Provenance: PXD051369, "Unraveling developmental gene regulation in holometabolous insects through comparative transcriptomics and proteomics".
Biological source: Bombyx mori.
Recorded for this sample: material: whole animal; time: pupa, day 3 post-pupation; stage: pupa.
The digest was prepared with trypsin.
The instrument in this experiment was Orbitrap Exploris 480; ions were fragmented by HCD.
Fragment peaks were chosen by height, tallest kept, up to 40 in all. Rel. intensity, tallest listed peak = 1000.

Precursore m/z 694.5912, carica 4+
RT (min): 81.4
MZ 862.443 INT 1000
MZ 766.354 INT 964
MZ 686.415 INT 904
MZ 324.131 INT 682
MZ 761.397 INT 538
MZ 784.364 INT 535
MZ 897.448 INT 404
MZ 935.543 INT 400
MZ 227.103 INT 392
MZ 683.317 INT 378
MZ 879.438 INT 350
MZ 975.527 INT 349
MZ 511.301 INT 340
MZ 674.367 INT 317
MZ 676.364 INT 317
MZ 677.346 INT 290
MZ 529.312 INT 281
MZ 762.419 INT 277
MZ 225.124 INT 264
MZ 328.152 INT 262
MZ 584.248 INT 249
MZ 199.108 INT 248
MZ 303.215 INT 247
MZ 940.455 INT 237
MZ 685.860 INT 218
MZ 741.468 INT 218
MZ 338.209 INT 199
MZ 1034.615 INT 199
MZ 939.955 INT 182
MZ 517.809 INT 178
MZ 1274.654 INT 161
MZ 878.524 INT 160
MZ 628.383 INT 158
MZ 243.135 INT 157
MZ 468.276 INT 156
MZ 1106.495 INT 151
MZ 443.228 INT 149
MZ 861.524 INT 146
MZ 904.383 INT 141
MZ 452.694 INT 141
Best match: DAHPYVTLPETYNGNQLTSYGGHIK [90%]
Modified residues: none
Formula: C124H183N33O40
Precursor mass error: +2.0 ppm
Bonds covered: 11 of 24
Precursor neutral mass: 2774.336 Da
Identified fragments:
511.301,y5
674.367,y6
761.397,y7
862.443,y8
975.527,y9
1274.654,y12
939.955,y17^2
324.131,b3
584.248,b5
683.317,b6
784.364,b7
897.448,b8
766.354,b7-18
879.438,b8-18
199.108,int. PE-28
227.103,int. PE
328.152,int. PET
940.455,y17^2 13C